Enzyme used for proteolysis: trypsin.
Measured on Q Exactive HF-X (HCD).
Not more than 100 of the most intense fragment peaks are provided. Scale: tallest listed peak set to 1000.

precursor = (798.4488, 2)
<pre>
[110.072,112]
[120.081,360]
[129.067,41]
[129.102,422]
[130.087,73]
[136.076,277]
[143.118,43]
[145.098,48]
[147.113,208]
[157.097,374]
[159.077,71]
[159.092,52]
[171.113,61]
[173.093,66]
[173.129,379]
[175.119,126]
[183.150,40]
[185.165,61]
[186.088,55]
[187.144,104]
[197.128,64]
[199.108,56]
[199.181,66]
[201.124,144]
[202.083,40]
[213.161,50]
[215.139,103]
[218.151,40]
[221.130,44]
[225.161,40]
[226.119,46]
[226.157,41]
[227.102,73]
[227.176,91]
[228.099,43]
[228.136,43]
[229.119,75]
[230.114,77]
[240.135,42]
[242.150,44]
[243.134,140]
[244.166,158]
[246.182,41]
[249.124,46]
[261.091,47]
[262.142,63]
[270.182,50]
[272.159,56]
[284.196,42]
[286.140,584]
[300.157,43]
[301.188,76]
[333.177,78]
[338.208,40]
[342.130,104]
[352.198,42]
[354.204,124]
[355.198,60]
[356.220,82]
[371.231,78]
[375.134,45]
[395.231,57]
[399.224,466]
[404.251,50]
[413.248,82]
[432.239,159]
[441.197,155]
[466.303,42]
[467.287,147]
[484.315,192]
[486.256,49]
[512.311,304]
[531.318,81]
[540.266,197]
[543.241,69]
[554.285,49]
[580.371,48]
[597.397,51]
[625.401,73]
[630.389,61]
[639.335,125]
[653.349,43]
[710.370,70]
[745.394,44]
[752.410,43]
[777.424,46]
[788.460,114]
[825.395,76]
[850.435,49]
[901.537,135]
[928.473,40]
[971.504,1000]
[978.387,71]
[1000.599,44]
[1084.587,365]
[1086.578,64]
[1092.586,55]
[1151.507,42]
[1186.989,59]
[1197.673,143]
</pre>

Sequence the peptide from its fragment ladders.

The precursor ion at m/z 798.4488 carries charge 2+, so its neutral mass is 1594.883 Da.

From a start of water plus a proton (19.018), the y ions read from the C-terminal end:
y1 147.113: +128.095 = K
y2 262.142: +115.029 = D
y3 333.177: +71.035 = A
y5 531.318: +198.141 = perhaps V + V
y(n) 971.504: +440.186 = an unresolved gap
y(n) 1084.587: +113.083 = L/I
y(n) 1197.673: +113.086 = L/I
Step from the final y ion to the whole peptide (MH+): 398.22 = an unresolved gap

b series, reading in from the N-terminus, initial value a proton (1.007):
b(n) 157.097: +156.090 = tentatively R, or G + V, order unknown
b(n) 286.140: +129.043 = E
b(n) 399.224: +113.084 = L/I
b(n) 512.311: +113.087 = L/I

So far the sequence reads {156.090}ELLL{440.186}{198.141}ADK, with masses in place of the unread parts. Mass does not tell L from I, so L stands for either.

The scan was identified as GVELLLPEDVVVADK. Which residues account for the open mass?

156.090 Da is GV, whose residues add up to 156.090.
440.186 Da is PEDV, whose residues add up to 440.191.
198.141 Da is VV, whose residues add up to 198.137.
Calculated mass 1594.882 Da; observed 1594.883 Da.

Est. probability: 99%
Fragment annotation:
a2: 129.102
y1-NH3: 130.087
VA-CO internal: 143.118
y1: 147.113
b2: 157.097
VA internal: 171.113
PE-CO internal: 199.108
LL-CO internal: 199.181
VE-CO internal: 201.124
EL-CO internal: 215.139
PE internal: 227.102
LL internal: 227.176
VE internal: 229.119
EL internal: 243.134
y2: 262.142
VVA internal: 270.182
b3: 286.140
y3: 333.177
ELL-H2O internal: 338.208
PED internal: 342.130
ELL internal: 356.220
a4: 371.231
b4: 399.224
PEDV internal: 441.197
a5: 484.315
y9 2+: 486.256
b5: 512.311
y5: 531.318
PEDVV internal: 540.266
PEDVVV internal: 639.335
y9: 971.504
y10: 1084.587
y11: 1197.673